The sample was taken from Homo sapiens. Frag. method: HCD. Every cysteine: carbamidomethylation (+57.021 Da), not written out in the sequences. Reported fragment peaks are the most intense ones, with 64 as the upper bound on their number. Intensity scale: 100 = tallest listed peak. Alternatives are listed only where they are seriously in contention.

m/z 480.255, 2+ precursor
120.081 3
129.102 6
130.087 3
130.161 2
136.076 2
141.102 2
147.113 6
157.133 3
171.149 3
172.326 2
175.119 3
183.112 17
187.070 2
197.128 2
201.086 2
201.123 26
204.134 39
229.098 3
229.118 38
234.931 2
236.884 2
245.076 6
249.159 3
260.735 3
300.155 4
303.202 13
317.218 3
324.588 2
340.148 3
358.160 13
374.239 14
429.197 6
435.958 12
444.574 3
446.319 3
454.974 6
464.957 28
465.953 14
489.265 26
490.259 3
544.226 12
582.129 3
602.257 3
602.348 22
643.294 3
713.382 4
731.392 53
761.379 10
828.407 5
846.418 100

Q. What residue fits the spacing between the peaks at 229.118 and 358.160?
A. Gap 129.042: glutamate (E), residue mass 129.043.

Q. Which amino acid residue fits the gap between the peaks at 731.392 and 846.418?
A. The difference is 115.026, which corresponds to aspartate (D), residue mass 115.027.

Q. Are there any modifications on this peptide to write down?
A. No, nothing to report.

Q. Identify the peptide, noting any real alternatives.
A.
1. IDEIDAVGK (99%)

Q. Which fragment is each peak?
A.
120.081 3 n/a
129.102 6 y1-H2O
130.087 3 y1-NH3
130.161 2 n/a
136.076 2 n/a
141.102 2 n/a
147.113 6 y1
157.133 3 n/a
171.149 3 n/a
172.326 2 n/a
175.119 3 n/a
183.112 17 n/a
187.070 2 int DA
197.128 2 n/a
201.086 2 n/a
201.123 26 a2
204.134 39 y2
229.098 3 n/a
229.118 38 b2
234.931 2 n/a
236.884 2 n/a
245.076 6 int DE
249.159 3 n/a
260.735 3 n/a
300.155 4 int IDA
303.202 13 y3
317.218 3 n/a
324.588 2 n/a
340.148 3 b3-H2O
358.160 13 b3
374.239 14 y4
429.197 6 int EIDA
435.958 12 n/a
444.574 3 n/a
446.319 3 n/a
454.974 6 n/a
464.957 28 n/a
465.953 14 n/a
489.265 26 y5
490.259 3 n/a
544.226 12 n/a
582.129 3 n/a
602.257 3 n/a
602.348 22 y6
643.294 3 n/a
713.382 4 y7-H2O
731.392 53 y7
761.379 10 n/a
828.407 5 y8-H2O
846.418 100 y8

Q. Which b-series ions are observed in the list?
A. b2 and b3.